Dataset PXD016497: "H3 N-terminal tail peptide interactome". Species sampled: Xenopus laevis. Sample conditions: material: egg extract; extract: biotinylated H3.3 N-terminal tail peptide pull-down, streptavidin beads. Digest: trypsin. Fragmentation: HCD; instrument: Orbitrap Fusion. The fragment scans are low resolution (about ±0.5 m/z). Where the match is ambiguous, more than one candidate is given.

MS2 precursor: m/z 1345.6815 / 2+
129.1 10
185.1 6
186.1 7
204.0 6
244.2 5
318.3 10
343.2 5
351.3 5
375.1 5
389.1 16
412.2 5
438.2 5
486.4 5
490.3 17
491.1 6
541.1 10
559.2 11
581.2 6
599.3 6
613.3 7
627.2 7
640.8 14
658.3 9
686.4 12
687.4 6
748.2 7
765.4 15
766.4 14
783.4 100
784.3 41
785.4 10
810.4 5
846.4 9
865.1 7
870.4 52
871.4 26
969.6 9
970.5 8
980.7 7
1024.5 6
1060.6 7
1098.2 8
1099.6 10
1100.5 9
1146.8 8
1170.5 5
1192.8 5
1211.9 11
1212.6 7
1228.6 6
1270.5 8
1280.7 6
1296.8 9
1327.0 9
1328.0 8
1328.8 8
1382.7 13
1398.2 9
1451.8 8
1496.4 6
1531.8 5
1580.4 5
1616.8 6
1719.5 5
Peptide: LAASSEVTSLDSFGNLEVSPPVTANGK
Certainty: 99%
Modifications: none
Chemical formula: C116H188N30O43
Calculated mass: 2689.3447 Da
Explained intensity: 59%
Bond coverage: 15 of 26
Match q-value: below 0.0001
Fragment annotation:
129.1  y(1)-H2O
185.1  b(2)
186.1  y(2)-H2O
204.0  y(2)
318.3  y(3)
343.2  b(4)
389.1  y(4)
412.2  b(5)-H2O
490.3  y(5)
491.1  y(5) iso1
541.1  b(6)-H2O
559.2  b(6)
658.3  b(7)
686.4  y(7)
687.4  y(7) iso1
765.4  y(8)-H2O or y(15) 2+
783.4  y(8)
784.3  y(8) iso1
846.4  b(9)
870.4  y(9)
871.4  y(9) iso1
969.6  y(10)
1382.7  y(14)
1616.8  y(16)